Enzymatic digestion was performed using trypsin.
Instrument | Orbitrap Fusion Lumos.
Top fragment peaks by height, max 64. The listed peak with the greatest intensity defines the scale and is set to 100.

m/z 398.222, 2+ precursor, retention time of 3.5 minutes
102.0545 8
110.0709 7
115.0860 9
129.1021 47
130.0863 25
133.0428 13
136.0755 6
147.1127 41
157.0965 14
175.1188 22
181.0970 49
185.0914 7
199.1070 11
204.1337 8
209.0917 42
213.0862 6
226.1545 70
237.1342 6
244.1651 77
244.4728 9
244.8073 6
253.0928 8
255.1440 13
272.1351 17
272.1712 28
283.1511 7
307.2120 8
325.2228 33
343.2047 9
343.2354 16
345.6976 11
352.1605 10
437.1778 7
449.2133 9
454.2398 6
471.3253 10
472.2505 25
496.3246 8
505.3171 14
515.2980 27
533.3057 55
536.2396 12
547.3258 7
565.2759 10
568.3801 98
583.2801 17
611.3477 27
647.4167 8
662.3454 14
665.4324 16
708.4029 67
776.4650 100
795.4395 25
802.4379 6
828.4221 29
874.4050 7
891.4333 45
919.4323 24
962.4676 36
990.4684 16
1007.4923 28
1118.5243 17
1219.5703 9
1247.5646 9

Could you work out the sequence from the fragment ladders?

Charge 2+ and m/z 398.222 put the neutral mass of the precursor at 794.429 Da.

y series (read from the C-terminus; start 19.018, water plus a proton):
y1 147.1127: +128.0949 = K
y? 496.3246: +349.2119 = a gap of unknown composition
y? 611.3477: +115.0231 = D
y? 708.4029: +97.0552 = P
MH+ exceeds the last y ion by 87.03, corresponding to S

b series, N-terminal end first, starting from the mass of a proton (1.007):
b2 185.0914: +184.0841 = a gap that may be P + S (this step gives no order)
b4 437.1778: +252.0864 = a gap that may be D + H (this step gives no order)
b5 536.2396: +99.0618 = V
Interval from the last b ion to the full peptide (MH+ less H2O): 241.19 = a gap that may be K + L/I (this step gives no order)

b 437.1778 plus y 496.3246 differs from the neutral mass plus two protons by 137.06 = H
b 536.2396 plus y 147.1127 differs from the neutral mass plus two protons by 113.09 = L/I

With a calculated mass of 794.429 Da, SPDHVLK is the matched peptide. Telling L from I takes more than these masses.

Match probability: 0.99
Assignments: 147.11 y1 | 496.32 y4 | 611.35 y5 | 708.40 y6 | 185.09 b2 | 437.18 b4 | 536.24 b5 | 129.10 y1-H2O | 130.09 y1-NH3 | 345.70 y6-H2O^2 | 157.10 a2 | 795.44 parent | 110.07 immonium H
Another precursor seems to contribute: RDHRPPC[Carbamidomethyl]AQEAPR [z=4] - 175.12 y1 | 272.14 b2 | 272.17 y2 | 472.25 y4 | 662.35 b5 | 919.43 b7 | 990.47 b8 | 1118.52 b9 | 1247.56 b10